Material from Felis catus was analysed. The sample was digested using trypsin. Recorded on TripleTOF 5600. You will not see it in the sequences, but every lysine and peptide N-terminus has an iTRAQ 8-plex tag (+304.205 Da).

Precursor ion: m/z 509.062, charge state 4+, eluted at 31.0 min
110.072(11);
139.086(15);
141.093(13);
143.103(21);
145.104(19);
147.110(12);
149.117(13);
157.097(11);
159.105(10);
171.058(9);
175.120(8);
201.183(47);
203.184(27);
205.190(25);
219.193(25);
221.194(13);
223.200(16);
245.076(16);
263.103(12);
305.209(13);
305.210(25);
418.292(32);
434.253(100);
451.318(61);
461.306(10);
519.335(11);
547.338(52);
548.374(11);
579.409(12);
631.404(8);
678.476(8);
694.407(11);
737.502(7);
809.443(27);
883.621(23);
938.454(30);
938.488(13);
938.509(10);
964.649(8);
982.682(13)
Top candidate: ELFDELVKK
Match confidence: 99%
PTMs: only the fixed ones; Molecular formula: C73[13C]21H157N20[15N]3O25; Share of listed intensity explained: 42%; Taxon: Felis catus; Observed mass: 2032.219 Da; Stretches of unproven order: none
Interpreted peaks:
305.210 → whole tag
434.253 → b1
451.318 → y1
519.335 → a2
547.338 → b2
694.407 → b3
809.443 → b4
883.621 → y2
938.488 → b5
982.682 → y3